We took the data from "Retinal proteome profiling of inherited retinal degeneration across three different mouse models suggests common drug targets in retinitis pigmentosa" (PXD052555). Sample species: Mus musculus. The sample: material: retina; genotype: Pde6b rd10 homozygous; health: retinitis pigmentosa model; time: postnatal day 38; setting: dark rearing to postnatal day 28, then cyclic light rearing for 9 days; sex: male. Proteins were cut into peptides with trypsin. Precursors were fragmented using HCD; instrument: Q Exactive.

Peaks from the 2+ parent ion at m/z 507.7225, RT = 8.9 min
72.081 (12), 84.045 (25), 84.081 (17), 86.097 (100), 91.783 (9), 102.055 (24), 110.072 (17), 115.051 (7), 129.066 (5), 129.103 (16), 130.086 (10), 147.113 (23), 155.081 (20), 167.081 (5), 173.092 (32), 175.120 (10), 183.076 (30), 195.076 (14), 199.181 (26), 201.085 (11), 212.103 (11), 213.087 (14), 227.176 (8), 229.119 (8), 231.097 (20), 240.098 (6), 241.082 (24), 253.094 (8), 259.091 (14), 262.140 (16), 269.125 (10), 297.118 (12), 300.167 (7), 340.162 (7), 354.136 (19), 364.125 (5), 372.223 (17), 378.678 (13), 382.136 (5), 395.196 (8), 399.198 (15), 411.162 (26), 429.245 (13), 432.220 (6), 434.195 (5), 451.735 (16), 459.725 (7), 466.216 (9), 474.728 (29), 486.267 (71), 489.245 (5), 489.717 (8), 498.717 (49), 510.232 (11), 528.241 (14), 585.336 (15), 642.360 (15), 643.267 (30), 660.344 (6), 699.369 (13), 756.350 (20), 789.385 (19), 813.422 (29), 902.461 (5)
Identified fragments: y1 +K (147.11), y2 +D (262.14), y3 +H (399.20), y4 +E (528.24), y5 +D (643.27), y6 +L (756.35), y6++ (378.68), b2 +EE (259.09), y1-H2O (129.10), y1-NH3 (130.09), y4-H2O (510.23), y7-H2O++ (434.20), b2-H2O (241.08), a1 (102.06), a2 (231.10), prec-H2O++ (498.72), int. DEH-H2O (364.13), int. DEH (382.14), Imm-E-H2O (84.05), Imm-K-NH3 (84.08), Imm-L/I (86.10), Imm-H (110.07)
Putative IDs:
#1 EELDEHDK | near certain
PTMs: none
Elemental formula: C41H63N11O19
Calculated mass: 1013.4302 Da
Mass error: +0.3 ppm
Matched intensity: 44%
Backbone bonds with an ion: 6 of 7
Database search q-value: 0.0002
From protein: Thyroid hormone receptor-associated protein 3 (Thrap3, Q569Z6)
Organism: Mus musculus
Order taken from the database: none
Likely interfering peptide: EAGGGGVGGPGAK [z=2] - b2 (201.09), y4 (372.22), y5 (429.25), y6 (486.27), y7 (585.34), y8 (642.36), y11 (813.42)